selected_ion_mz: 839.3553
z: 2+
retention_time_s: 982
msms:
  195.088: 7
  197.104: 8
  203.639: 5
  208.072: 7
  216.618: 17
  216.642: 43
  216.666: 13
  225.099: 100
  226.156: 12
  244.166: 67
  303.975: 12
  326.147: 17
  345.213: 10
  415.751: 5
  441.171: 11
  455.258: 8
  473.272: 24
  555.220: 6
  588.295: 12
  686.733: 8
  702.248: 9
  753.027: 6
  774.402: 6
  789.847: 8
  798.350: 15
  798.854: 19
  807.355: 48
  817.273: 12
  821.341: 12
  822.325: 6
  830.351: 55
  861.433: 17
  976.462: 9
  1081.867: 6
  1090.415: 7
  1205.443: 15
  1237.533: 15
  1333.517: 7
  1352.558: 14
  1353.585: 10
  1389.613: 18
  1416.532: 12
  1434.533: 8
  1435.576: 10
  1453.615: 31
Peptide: SHTDNM[Oxidation]DSSVDQTPK [99%]
Elemental formula: C65H104N20O30S | Explained intensity: 73% | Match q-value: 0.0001
Peak assignments:
244.17 y2
345.21 y3
473.27 y4
588.30 y5
774.40 y7
861.43 y8
976.46 y9
1237.53 y11
1352.56 y12
1453.62 y13
225.10 b2
326.15 b3
441.17 b4
555.22 b5
702.25 b6
817.27 b7
1090.42 b10
1205.44 b11
1333.52 b12
1434.53 b13
226.16 y2-H2O
455.26 y4-H2O
1389.61 y13-CH4SO
1416.53 b13-H2O
197.10 a2
807.36 p-CH4SO^2+
830.35 p-H2O^2+

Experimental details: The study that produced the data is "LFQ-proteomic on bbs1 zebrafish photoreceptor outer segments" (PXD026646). Sample species: Danio rerio. Outer segments isolated from dissected retinae, sucrose gradient enrichment, iST kit digestion (trypsin), iRT spike-in; nanoLC C18 (M-Class) on Q Exactive HF-X, DDA top20 HCD, label-free quantification. Conditions of this sample: material: photoreceptor outer segments (retina); genotype: bbs1 knockout; time: adult, 5 months; extract: sucrose gradient enriched outer segments. The peptides come from proteins digested with trypsin. Fragmentation | HCD.